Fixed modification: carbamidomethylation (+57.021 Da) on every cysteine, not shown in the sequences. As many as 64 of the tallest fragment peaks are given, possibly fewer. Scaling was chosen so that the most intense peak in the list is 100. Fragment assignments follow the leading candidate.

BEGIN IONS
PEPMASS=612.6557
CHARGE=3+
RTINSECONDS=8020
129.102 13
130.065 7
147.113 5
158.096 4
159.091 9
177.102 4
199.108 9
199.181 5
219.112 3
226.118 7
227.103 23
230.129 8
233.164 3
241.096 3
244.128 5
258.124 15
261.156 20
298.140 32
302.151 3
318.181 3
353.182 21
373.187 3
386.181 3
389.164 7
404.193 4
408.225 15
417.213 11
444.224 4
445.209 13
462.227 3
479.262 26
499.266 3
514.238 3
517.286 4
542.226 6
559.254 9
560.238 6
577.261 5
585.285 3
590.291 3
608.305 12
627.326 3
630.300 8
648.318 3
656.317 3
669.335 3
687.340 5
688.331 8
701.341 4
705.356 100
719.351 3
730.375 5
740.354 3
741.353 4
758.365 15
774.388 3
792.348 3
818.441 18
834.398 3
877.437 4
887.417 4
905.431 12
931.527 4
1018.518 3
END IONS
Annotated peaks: y1 147.113; y2 261.156; y3 408.225; y4 479.262; y5 608.305; y6 705.356; y6++ 353.182; y7 818.441; y8 931.527; b2 258.124; b3 389.164; b7 701.341; b8 758.365; b9 905.431; b10 1018.518; y1-H2O 129.102; y2-NH3 244.128; y5-H2O 590.291; y6-H2O 687.340; y6-NH3 688.331; b8-H2O 740.354; b9-H2O 887.417; a2 230.129; a8 730.375; a9 877.437; int(PE-CO) 199.108; int(AF) 219.112; int(PE) 227.103; int(PEA) 298.140; int(MLG) 302.151; int(GFI) 318.181; int(PEAF) 445.209; int(PEAFN) 559.254; immonium W 159.091
Candidate: WAMLGAAGFIIPEAFNK (99%)
PTMs: none
Formula: C88H130N20O21S
Calculated mass: 1834.9440 Da
Bond coverage: 12 of 16
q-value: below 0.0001
Stretches of unproven order: W1-A2, L4-A7

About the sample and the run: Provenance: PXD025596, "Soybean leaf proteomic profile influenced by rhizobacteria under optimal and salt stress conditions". The sample was obtained from Glycine max. Conditions of this sample: material: leaf; setting: growth chamber, vermiculite; time: 28 days after planting. Protease for the digest: trypsin. The peptides were measured on Q Exactive HF.